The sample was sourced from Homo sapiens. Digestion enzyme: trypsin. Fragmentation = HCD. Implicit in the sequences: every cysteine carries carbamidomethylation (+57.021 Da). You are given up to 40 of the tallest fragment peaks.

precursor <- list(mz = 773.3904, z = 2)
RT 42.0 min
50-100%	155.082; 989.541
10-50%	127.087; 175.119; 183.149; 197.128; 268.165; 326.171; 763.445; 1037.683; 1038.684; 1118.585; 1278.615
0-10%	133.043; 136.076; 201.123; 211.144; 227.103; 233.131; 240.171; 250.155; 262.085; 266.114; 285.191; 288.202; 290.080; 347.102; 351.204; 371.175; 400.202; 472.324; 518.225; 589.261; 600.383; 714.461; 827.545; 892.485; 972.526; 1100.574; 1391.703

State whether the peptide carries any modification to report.
Modifications to report: none.

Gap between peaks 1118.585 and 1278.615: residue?
Spacing 160.030 -> cysteine (C) with carbamidomethylation, residue mass 160.031.

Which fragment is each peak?
y1 (175.119), y2 (288.202), y4 (472.324), y5 (600.383), y6 (763.445), y7 (892.485), y8 (989.541), y9 (1118.585), y10 (1278.615), y11 (1391.703), b2 (155.082), b3 (268.165), y9-18 (1100.574), b3-18 (250.155), a2 (127.087), a3 (240.171), PL-28 internal (183.149), PL internal (211.144), EP internal (227.103), CE-28 internal (262.085), CE internal (290.080), PLC internal (371.175), PEYQ internal (518.225), PEYQA internal (589.261), immonium C(cam) (133.043), immonium Y (136.076)

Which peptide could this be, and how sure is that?
1. GPLCEPEYQALLR, probability 0.99

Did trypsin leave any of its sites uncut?
None were missed.

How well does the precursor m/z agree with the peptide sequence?
Compared with the calculated m/z (773.3901), the error amounts to +0.3 ppm.

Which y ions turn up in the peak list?
y1, y2, y4, y5, y6, y7, y8, y9, y10 and y11.